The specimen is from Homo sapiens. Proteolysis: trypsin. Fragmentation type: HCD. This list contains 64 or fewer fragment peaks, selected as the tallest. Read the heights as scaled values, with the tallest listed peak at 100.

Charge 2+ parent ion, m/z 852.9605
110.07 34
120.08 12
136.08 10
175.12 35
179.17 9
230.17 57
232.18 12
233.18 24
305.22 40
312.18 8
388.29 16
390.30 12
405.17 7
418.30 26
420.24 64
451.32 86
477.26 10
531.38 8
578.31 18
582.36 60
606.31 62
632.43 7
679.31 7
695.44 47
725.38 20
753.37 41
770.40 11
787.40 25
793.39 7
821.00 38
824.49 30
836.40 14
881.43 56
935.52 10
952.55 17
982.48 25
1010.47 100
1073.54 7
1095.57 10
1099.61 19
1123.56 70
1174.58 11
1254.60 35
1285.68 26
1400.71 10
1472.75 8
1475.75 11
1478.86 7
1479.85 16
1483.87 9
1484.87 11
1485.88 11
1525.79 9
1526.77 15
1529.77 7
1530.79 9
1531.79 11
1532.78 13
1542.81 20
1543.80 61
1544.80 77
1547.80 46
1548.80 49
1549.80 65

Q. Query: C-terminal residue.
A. That is lysine (K).

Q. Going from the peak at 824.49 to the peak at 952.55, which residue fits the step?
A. Gap 128.06: glutamine (Q), residue mass 128.06.

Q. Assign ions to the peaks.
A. 120.08 immonium F | 305.22 cleaved tag | 405.17 internal-EFQ | 420.24 b(1) | 451.32 y(1) | 477.26 b(2) | 578.31 a(3) | 582.36 y(2) | 606.31 b(3) | 695.44 y(3) | 725.38 a(4) | 753.37 b(4) | 824.49 y(4) | 881.43 b(5) | 935.52 y(5)-NH3 | 952.55 y(5) | 982.48 a(6) | 1010.47 b(6) | 1099.61 y(6) | 1123.56 b(7) | 1254.60 b(8) | 1285.68 y(8)

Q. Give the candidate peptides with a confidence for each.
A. [+304.2071]-DGEFQELMK[+304.2071] (prob. 99%)